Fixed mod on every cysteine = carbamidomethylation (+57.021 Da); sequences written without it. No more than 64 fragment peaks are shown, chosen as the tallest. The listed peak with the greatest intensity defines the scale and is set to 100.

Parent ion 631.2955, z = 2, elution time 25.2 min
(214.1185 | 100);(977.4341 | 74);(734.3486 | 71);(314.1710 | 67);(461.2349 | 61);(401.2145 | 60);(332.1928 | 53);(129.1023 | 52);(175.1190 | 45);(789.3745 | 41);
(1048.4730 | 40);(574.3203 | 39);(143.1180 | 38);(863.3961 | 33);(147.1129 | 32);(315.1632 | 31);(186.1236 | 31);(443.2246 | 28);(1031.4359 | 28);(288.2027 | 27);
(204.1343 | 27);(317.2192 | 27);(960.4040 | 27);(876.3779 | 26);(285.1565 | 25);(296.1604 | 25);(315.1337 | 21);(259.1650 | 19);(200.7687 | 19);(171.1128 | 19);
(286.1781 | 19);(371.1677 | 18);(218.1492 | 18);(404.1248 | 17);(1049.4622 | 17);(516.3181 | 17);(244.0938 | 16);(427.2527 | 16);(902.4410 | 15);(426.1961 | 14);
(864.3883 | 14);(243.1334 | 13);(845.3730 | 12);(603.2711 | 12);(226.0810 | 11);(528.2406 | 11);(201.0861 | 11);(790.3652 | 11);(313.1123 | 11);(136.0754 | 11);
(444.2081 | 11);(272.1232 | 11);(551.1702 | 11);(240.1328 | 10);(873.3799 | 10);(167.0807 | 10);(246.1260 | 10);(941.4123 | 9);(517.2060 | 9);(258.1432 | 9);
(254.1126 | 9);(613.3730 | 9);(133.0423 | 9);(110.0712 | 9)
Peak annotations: 147.1129 (y1 +K), 218.1492 (y2 +A), 332.1928 (y3 +N), 461.2349 (y4 +E), 574.3203 (y5 +I), 734.3486 (y6 +C), 863.3961 (y7 +E), 977.4341 (y8 +N), 1048.4730 (y9 +A), 214.1185 (b2 +(carb)-GI), 285.1565 (b3 +A), 528.2406 (b5 +NE), 129.1023 (y1-H2O), 315.1632 (y3-NH3), 443.2246 (y4-H2O), 444.2081 (y4-NH3), 960.4040 (y8-NH3), 186.1236 (a2), 226.0810 (internal-NE-H2O), 243.1334 (internal-IE), 244.0938 (internal-NE), 404.1248 (internal-NEC), 517.2060 (internal-NECI), 133.0423 (Imm-C(cam))
Assignment: (carb)-GIANECIENAK [90%]
Explained intensity: 51%
Bond coverage: 9 of 10
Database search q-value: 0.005
Source protein: Odorant binding protein 2 precursor (Obp2, A0A8U0WQ64)
Order not shown by the fragments: G1-I2

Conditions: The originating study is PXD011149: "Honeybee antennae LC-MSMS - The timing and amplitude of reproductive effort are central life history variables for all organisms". Organism: Apis mellifera. Enzyme: trypsin. Measurements were performed with Q Exactive as the instrument.